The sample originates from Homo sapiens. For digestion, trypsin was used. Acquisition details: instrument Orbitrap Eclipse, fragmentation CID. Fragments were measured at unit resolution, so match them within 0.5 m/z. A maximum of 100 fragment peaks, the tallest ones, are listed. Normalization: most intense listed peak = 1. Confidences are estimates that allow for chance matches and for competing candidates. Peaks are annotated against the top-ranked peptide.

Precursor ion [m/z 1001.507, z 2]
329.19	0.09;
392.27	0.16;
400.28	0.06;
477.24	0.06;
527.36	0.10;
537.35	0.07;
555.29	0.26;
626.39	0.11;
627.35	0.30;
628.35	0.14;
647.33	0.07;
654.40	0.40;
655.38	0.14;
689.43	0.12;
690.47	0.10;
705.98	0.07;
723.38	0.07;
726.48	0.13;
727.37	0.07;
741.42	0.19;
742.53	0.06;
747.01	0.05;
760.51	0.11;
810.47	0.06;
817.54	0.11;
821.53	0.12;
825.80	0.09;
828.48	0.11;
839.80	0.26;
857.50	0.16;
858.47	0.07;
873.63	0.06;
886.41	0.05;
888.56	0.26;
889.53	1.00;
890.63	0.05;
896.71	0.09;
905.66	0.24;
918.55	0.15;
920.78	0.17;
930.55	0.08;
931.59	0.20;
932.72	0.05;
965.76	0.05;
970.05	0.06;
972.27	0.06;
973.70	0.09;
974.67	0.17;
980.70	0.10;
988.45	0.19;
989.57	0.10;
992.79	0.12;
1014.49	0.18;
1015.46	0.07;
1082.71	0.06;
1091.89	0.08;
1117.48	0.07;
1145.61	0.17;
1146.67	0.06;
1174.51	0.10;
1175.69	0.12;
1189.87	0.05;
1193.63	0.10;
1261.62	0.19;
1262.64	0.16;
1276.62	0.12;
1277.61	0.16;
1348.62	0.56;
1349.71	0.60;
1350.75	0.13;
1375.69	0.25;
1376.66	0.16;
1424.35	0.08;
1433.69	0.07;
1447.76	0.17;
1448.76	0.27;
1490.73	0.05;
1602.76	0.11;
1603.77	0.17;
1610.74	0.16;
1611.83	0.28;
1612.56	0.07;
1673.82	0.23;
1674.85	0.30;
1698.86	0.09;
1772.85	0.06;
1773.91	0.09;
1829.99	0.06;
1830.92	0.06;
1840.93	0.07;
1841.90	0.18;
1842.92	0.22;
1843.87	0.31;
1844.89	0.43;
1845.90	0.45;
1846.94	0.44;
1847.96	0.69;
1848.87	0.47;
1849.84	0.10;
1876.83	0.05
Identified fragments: 329.19 y3 +PGR | 400.28 y4 +A | 627.35 y7 +GGL | 726.48 y8 +V | 857.50 y9 +M | 988.45 y10 +M | 1174.51 y12 +GE | 1261.62 y13 +S | 1348.62 y14 +S | 1447.76 y15 +V | 1610.74 y16 +Y | 392.27 b1 +(+304.21)-S | 555.29 b2 +Y | 654.40 b3 +V | 741.42 b4 +S | 828.48 b5 +S | 1014.49 b7 +GE | 1145.61 b8 +M | 1276.62 b9 +M | 1375.69 b10 +V | 1602.76 b13 +GGL | 1673.82 b14 +A | 537.35 b2-H2O | 723.38 b4-H2O | 810.47 b5-H2O | 527.36 a2 | 626.39 a3 | 992.79 precursor-H2O²⁺ | 628.35 y7+i | 655.38 b3+i | 727.37 y8+i | 742.53 b4+i | 858.47 y9+i | 989.57 y10+i | 1015.46 b7+i | 1146.67 b8+i | 1262.64 y13+i | 1376.66 b10+i
First choice: (+304.21)-SYVSSGEMMVGGLAPGR (99%)
Mods: a TMTpro tag on the N-terminus; Calculated mass: 2000.9984 Da; Share of listed intensity explained: 36%; Bond coverage: 11 of 16; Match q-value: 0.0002; Source protein: Glial fibrillary acidic protein (GFAP, P14136); Order taken from the database: G6-E7, G11-L13, P15-R17